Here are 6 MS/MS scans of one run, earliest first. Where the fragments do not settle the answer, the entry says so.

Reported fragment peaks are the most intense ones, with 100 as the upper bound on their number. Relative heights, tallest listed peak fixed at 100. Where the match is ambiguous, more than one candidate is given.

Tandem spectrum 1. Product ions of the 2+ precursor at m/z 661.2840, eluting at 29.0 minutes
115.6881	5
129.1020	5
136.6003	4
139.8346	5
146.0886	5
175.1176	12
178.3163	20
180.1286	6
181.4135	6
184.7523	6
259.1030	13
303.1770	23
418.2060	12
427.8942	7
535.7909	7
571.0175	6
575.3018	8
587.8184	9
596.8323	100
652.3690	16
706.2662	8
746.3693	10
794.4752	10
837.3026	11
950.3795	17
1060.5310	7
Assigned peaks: 175.12 y(1) | 259.10 b(3) | 303.18 y(3) | 418.21 y(4) | 706.27 y(6) | 837.30 y(7) | 950.38 y(8)
Top candidate: SNGIIMHC(triox)DGAR 85%

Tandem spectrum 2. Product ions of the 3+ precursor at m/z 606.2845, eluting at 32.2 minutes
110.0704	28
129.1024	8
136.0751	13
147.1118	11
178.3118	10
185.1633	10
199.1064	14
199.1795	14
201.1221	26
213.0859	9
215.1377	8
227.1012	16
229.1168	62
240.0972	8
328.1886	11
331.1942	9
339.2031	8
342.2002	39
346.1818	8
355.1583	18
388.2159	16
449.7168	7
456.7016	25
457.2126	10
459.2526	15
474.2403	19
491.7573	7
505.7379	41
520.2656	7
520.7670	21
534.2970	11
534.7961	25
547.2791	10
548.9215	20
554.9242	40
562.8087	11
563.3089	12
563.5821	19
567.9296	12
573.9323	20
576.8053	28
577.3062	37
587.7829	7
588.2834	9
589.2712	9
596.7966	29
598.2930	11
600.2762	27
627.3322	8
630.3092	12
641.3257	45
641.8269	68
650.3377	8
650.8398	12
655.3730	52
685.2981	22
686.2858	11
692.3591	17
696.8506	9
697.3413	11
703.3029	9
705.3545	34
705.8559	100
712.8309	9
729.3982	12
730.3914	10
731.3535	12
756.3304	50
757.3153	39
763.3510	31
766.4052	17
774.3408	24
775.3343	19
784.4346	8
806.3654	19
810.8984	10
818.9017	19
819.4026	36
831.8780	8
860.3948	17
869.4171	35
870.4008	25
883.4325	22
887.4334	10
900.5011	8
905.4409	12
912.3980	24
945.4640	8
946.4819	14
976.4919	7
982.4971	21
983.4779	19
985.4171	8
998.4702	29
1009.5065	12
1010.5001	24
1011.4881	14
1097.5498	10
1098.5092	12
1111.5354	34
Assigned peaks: 110.07 Imm-H | 129.10 y(1)-H2O | 147.11 y(1) | 456.70 y(6)(2+) | 547.28 y(4) | 554.92 y(13)(3+) | 573.93 y(14)(3+) | 598.29 y(9)(2+) | 600.28 precursor-H2O(3+) | 712.83 y(11)(2+) | 757.32 y(5)-H2O | 763.35 y(12)(2+) | 775.33 y(5) | 806.37 b(8) | 831.88 y(13)(2+) | 860.39 y(14)(2+) | 887.43 b(9)-H2O | 905.44 b(9) | 912.40 y(6)
Top candidate: PGHTNDLAVHC(nem)DREK 99%

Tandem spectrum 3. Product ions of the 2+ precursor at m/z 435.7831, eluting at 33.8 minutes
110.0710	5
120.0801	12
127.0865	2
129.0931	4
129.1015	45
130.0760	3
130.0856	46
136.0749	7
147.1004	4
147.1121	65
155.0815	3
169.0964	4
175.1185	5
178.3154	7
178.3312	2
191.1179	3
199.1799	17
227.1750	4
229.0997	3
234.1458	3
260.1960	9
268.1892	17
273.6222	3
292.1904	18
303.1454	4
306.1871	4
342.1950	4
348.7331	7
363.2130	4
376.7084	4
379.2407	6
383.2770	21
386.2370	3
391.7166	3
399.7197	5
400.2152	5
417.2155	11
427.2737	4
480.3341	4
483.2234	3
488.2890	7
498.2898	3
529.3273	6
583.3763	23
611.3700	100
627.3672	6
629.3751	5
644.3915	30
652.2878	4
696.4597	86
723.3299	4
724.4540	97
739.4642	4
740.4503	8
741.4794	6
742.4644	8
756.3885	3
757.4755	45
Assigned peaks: 129.10 y(1)-H2O | 130.09 y(1)-NH3 | 147.11 y(1) | 199.18 a(2) | 227.18 b(2) | 229.10 internal PM | 260.20 y(2) | 306.19 b(5)(2+) | 379.24 y(6)(2+) | 383.28 b(3) | 427.27 precursor-NH3(2+) | 480.33 b(4) | 488.29 y(4) | 583.38 a(5) | 611.37 b(5) | 627.37 y(5)-NH3 | 644.39 y(5) | 696.46 a(6) | 724.45 b(6) | 740.45 y(6)-NH3 | 757.48 y(6)
Top candidate: ILRPMIK 99%

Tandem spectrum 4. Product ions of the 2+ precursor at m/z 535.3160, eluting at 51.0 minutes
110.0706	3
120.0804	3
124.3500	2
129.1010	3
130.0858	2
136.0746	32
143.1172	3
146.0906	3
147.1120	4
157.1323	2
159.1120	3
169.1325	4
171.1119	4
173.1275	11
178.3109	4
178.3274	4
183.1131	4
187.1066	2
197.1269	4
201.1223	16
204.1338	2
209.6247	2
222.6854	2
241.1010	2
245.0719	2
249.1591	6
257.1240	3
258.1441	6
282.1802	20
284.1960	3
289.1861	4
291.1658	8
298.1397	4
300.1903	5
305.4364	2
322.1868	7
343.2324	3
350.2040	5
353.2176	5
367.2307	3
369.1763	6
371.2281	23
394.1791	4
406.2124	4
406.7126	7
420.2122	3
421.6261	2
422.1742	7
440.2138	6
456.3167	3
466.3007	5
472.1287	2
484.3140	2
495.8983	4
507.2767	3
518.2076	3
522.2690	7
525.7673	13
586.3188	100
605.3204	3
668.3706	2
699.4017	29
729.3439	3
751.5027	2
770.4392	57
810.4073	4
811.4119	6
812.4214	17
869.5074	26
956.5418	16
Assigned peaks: 129.10 y(1)-H2O | 130.09 y(1)-NH3 | 143.12 internal VA-CO | 147.11 y(1) | 159.11 internal SV-CO | 171.11 internal VA | 173.13 a(2) | 183.11 b(2)-H2O | 187.11 internal SV | 201.12 b(2) | 258.14 internal SVA | 282.18 b(3)-H2O | 284.20 internal VAI | 289.19 y(3) | 298.14 internal PAE | 300.19 b(3) | 343.23 a(4) | 350.20 y(7)(2+) | 353.22 b(4)-H2O | 369.18 internal PAEA | 371.23 b(4) | 440.21 internal PAEAA | 456.32 a(5) | 466.30 b(5)-H2O | 484.31 b(5) | 586.32 y(6) | 699.40 y(7) | 770.44 y(8) | 869.51 y(9) | 956.54 y(10)
Top candidate: LSVAIPAEAAK 99%

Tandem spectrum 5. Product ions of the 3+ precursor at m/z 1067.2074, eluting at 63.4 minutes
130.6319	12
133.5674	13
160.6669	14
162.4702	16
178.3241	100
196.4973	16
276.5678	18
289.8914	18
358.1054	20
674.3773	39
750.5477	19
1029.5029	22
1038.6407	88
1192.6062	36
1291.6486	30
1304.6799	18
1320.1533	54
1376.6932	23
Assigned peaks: 674.38 y(6) | 1029.50 y(20)(2+) | 1192.61 y(24)(2+) | 1291.65 y(26)(2+) | 1304.68 y(12) | 1320.15 y(27)(2+) | 1376.69 y(28)(2+)
Top candidate: EVAFLGPTPSAAPSAPQTTAASTEEIPPHAPR via the M+1 peak 60%

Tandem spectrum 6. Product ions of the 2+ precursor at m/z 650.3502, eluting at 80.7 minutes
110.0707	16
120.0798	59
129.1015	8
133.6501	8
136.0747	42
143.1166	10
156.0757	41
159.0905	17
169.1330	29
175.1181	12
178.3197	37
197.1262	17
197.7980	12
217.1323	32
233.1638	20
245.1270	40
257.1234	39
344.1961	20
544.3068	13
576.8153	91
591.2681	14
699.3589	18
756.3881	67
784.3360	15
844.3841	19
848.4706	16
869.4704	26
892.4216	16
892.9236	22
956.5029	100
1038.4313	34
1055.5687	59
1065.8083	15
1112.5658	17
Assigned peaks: 110.07 Imm-H | 120.08 Imm-F | 156.08 y(1) | 169.13 internal PV-CO | 197.13 internal PV | 217.13 a(2) | 245.13 b(2) | 257.12 y(2) | 344.20 b(3) | 544.31 b(5) | 576.82 y(11)(2+) | 699.36 y(6) | 756.39 y(7) | 869.47 y(8) | 956.50 y(9) | 1055.57 y(10)
Top candidate: FPVSIGDLTITH 99%

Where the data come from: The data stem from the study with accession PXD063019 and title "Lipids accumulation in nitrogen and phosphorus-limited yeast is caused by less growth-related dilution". Species in the dataset: Yarrowia lipolytica and Rhodotorula toruloides. Conditions of this sample: strain: IFO0880; material: cells; method: label-free data-dependent acquisition, Orbitrap Fusion Lumos. Proteolysis: trypsin. Fragmentation: HCD.